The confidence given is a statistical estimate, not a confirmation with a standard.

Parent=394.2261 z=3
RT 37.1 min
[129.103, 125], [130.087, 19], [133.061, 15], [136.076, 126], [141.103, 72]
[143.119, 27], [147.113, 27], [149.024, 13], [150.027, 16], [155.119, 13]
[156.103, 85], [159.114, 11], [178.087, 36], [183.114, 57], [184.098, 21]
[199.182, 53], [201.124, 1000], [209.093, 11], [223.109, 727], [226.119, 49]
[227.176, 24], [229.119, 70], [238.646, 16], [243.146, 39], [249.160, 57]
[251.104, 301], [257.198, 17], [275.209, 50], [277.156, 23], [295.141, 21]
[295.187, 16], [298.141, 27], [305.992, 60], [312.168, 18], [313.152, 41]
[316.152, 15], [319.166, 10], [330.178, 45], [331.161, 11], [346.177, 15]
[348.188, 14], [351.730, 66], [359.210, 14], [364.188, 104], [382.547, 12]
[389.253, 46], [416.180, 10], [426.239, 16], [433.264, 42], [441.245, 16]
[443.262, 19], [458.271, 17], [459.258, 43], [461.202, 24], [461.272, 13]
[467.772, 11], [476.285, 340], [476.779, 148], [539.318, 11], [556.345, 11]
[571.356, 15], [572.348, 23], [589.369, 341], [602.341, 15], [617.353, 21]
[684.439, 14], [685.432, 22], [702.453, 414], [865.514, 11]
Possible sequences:
1) DISYLISNKK (confidence 99%)
PTMs: none
Molecular formula: C53H89N13O17
Calculated monoisotopic mass: 1179.6499 Da
Precursor mass error: +5.5 ppm
Share of listed intensity explained: 86%
Source protein: Protein DBF4 homolog A (DBF4, Q9UBU7)
Taxon: Homo sapiens
Annotated peaks: 129.103 y1-H2O, 130.087 y1-NH3, 136.076 imm Y, 147.113 y1, 199.182 internal-LI-CO, 201.124 a2, 223.109 internal-SY-CO, 227.176 internal-LI, 229.119 b2, 238.646 y4(2+), 243.146 internal-NK, 249.160 internal-YL-CO, 251.104 internal-SY, 257.198 y2-H2O, 275.209 y2, 277.156 internal-YL, 295.187 y5(2+), 298.141 b3-H2O, 312.168 internal-SNK-H2O, 316.152 b3, 330.178 internal-SNK, 346.177 internal-ISY-H2O, 351.730 y6(2+), 364.188 internal-ISY, 389.253 y3, 433.264 y7(2+), 443.262 internal-ISNK, 458.271 y4-H2O, 459.258 y4-NH3, 461.202 b4-H2O, 467.772 y8-H2O(2+), 476.285 y4, 476.779 y8(2+), 571.356 y5-H2O, 572.348 y5-NH3, 589.369 y5, 684.439 y6-H2O, 685.432 y6-NH3, 702.453 y6, 865.514 y7

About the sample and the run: The sample originates from Homo sapiens. Protein cleavage by trypsin. Fragmentation: HCD.